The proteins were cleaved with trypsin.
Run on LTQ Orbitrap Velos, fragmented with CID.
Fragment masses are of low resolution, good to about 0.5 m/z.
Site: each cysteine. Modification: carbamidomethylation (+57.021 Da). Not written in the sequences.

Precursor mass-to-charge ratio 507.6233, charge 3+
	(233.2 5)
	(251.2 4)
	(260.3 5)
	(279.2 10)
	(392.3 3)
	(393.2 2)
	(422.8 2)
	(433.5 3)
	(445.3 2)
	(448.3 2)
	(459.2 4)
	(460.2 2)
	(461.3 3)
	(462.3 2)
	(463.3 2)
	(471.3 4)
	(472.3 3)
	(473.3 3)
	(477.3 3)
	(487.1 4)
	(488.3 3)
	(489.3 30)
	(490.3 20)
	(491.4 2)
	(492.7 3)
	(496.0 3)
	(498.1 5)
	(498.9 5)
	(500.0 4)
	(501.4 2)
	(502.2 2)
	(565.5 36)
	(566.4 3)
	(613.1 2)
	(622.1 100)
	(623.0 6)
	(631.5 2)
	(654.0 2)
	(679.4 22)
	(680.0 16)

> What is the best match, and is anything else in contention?
YDLIATVDKLELK (confident, 99%)

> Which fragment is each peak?
260.3 → y2
565.5 → y10++
622.1 → y11++
279.2 → b2
392.3 → b3
631.5 → b11++
251.2 → a2

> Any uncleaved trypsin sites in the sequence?
1 missed: after K9.

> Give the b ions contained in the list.
b2, b3 and b11.

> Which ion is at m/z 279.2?
m/z 279.2 is due to b2, that is, the first 2 residues (YD), charge 1+.